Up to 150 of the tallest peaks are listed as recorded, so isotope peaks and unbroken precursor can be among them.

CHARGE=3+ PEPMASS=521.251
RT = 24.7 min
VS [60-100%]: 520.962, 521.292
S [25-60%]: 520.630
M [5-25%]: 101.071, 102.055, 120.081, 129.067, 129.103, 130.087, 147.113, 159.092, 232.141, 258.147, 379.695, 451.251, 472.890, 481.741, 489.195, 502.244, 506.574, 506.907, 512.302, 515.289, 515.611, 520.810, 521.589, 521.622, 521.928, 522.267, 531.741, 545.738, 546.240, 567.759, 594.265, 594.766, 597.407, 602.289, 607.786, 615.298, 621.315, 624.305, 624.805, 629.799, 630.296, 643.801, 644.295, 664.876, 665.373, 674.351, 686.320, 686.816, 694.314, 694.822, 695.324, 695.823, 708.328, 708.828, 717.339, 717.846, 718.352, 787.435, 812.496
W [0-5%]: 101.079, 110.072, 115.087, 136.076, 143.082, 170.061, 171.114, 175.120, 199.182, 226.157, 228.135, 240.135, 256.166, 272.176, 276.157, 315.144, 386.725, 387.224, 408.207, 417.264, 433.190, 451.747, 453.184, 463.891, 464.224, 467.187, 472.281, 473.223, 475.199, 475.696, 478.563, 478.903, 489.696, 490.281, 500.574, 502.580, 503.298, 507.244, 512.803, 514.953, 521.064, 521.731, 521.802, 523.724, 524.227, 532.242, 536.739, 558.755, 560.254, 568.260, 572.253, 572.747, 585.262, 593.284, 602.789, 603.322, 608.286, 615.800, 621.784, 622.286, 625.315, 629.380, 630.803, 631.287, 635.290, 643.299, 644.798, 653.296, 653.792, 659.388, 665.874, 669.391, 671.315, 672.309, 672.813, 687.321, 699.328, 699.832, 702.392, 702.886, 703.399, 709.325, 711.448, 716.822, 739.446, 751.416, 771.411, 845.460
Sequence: GAWLSTHGELPVEK and a calcium ion in place of two protons (+37.947 Da), position not fixed by the fragments (0.90)
Protein: sulfate adenylyltransferase (SAMN02745219_03055, A0A1M6L4S9) | Location: 208-221 | Measured neutral mass: 1560.731 Da
Annotated peaks: y1 = 147.113, y2 = 276.157, y4 = 472.281, y10^2 = 567.759, y11^2 = 624.305, y12^2 = 717.339, y12^3 = 478.563, y13^3 = 502.244, b2 = 129.067, b3 = 315.144, b9^2 = 489.195, b10^2 = 545.738, b11^2 = 594.265, b12^2 = 643.801, b13^2 = 708.328, y1-H2O = 129.103, y1-NH3 = 130.087, y2-H2O = 258.147, y10-H2O^2 = 558.755, y11-H2O^2 = 615.298, b11-H2O^2 = 585.262, a2 = 101.071, imm. E = 102.055, imm. H = 110.072, imm. W = 159.092, b9^2 iso1 = 489.696, y13^3 iso1 = 502.580, b10^2 iso1 = 546.240, y10^2 iso1 = 568.260, b11^2 iso1 = 594.766, y11-H2O^2 iso1 = 615.800, y11^2 iso1 = 624.805, b13^2 iso1 = 708.828, b13^2 iso2 = 709.325, y12^2 iso1 = 717.846, y12^2 iso2 = 718.352

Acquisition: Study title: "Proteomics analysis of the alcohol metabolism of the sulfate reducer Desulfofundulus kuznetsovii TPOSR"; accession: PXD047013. The sample originates from Desulfofundulus sp. TPOSR. Recorded for this sample: strain: TPOSR (DSM 110707); genome: GCF_011393055.1; material: cells; treatment: lactate (20 mM) as electron donor; time: mid-exponential phase. Digestion: trypsin. Fragment spectra were generated by HCD and measured on Orbitrap Exploris 480.